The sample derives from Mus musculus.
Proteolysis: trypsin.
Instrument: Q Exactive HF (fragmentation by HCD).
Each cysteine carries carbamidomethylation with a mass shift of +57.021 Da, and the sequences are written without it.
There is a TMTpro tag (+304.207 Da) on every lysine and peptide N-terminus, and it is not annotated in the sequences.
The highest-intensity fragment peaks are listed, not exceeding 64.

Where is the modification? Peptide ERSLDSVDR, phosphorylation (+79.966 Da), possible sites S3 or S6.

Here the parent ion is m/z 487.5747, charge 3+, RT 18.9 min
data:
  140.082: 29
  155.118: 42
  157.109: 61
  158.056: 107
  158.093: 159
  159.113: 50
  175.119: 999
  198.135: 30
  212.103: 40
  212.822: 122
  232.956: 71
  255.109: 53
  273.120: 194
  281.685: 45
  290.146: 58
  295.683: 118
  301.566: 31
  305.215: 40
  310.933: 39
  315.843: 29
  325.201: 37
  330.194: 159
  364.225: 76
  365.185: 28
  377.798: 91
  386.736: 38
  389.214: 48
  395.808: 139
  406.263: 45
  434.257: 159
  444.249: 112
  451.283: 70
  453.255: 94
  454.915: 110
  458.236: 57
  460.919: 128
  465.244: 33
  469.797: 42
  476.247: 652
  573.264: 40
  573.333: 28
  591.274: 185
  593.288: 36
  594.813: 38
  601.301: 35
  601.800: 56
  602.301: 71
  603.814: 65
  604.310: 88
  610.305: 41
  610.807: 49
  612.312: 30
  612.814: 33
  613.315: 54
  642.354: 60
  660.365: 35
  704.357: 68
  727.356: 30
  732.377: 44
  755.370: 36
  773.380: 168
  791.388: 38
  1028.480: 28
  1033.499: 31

Modification site S3, peptide ERS[Phospho]LDSVDR. Looking at y4 at 476.247, y5 at 591.274 and y6 at 704.357, the match is with S3, not with S6.

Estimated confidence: 99%
Assignments:
y1	175.119
y4	476.247
y2-NH3	273.120
y5	591.274
y7-H3PO4	773.380
b1	434.257
y1-NH3	158.093
b3-H3PO4++	330.194
b2++	295.683
b5-H3PO4++	444.249
precursor-H3PO4+++	454.915
y6	704.357
y1-H2O	157.109
y2	290.146
y4-H2O	458.236
y3	389.214
a1	406.263
y5-H2O	573.264
cleaved tag	305.215
b4-H3PO4++	386.736
b8-H3PO4++	594.813
y8-H3PO4++	465.244
b2-NH3	573.333